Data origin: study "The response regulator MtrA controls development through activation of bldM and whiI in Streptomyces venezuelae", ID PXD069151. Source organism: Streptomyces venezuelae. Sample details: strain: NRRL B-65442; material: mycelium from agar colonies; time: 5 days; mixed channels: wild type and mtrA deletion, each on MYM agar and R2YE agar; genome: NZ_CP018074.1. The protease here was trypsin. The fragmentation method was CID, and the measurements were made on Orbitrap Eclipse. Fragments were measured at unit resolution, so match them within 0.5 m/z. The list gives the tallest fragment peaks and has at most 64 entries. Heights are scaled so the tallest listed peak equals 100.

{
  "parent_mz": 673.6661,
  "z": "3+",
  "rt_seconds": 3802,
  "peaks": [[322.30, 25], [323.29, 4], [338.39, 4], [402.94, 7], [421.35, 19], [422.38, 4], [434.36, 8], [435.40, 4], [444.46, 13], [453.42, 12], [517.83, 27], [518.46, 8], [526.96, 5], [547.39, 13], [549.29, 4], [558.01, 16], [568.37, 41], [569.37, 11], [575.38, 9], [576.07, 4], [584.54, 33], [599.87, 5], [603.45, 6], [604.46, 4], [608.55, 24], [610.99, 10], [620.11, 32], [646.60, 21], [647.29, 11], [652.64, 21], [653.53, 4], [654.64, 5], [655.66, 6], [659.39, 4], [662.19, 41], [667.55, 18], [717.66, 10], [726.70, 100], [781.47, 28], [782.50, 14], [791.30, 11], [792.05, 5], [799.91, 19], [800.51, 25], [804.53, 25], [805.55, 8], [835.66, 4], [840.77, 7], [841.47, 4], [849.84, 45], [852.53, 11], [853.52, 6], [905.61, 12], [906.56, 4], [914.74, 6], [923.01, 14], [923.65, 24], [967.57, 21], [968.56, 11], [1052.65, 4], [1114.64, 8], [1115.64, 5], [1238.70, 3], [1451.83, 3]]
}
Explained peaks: 322.30 y2 +FR, 421.35 y3 +V, 568.37 y4 +M(ox), 667.55 y5 +V, 781.47 y6 +N, 852.53 y7 +A, 967.57 y8 +D, 1114.64 y9 +M(ox), 558.01 y9(2+), 608.55 y10(2+) +T, 434.36 b1 +(tmtpro)-E, 547.39 b2 +L, 804.53 b4 +QE, 905.61 b5 +T, 453.42 b5(2+), 1052.65 b6 +M(ox), 584.54 b7(2+) +D, 1238.70 b8 +A, 620.11 b8(2+), 1451.83 b10 +NV, 726.70 b10(2+), 799.91 b11(2+) +M(ox), 849.84 b12(2+) +V, 923.01 b13(2+) +F, 575.38 b7-18(2+), 610.99 b8-18(2+), 717.66 b10-18(2+), 422.38 y3+i, 569.37 y4+i, 782.50 y6+i, 805.55 b4+i, 853.52 y7+i, 906.56 b5+i, 968.56 y8+i, 1115.64 y9+i
Proposed sequence: (tmtpro)-ELQETM(ox)DANVM(ox)VFR (99%)
Modifications: a TMTpro tag on the N-terminus, oxidation on M6 and oxidation on M11 | Error: -0.4 ppm | Intensity explained: 68% | Cleavages seen: 12 of 13 | Precursor neutral mass: 2017.976 Da | Order taken from the database: Q3-E4